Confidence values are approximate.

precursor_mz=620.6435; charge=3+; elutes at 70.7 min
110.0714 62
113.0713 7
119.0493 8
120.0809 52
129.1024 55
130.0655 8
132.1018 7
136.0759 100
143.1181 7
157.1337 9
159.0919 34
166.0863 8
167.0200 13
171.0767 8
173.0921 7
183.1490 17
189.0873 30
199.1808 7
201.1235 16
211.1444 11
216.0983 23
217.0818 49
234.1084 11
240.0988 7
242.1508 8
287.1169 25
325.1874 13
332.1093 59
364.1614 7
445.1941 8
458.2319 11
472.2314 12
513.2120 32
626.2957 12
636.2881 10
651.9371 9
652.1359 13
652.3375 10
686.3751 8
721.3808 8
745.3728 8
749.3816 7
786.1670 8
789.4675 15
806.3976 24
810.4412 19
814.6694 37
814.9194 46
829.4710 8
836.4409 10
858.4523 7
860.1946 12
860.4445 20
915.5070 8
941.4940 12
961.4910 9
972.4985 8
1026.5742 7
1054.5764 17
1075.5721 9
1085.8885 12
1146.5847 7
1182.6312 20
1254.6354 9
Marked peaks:
234.1084: y2
217.0818: b2
332.1093: b3
445.1941: b4
1254.6354: b11
216.0983: y2-H2O
189.0873: a2
Proposed peptide: SEDLPLNISREMLQQS
Confidence: 0.90
Competing matches: none in contention
Formula: C77H130N22O29S; Precursor mass error: -0.4 ppm; Share of listed intensity explained: 17%; Cleavages seen: 5 of 15; Measured neutral mass: 1858.909 Da; Residues the ladder does not order: S1-E2, P5-E11, M12-Q14, Q15-S16

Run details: Organisms in this study: Escherichia coli and Homo sapiens. A549 cells infected with Salmonella enterica; MAPP proteasome-peptide isolation, proteasome pull-down and whole-cell extract; trypsin digestion for shotgun; label-free LC-MS/MS on Orbitrap Exploris 480. Sample details: strain: A549; material: cells. No protease was added before measurement. Note that the data were acquired on Orbitrap Exploris 480 with HCD fragmentation.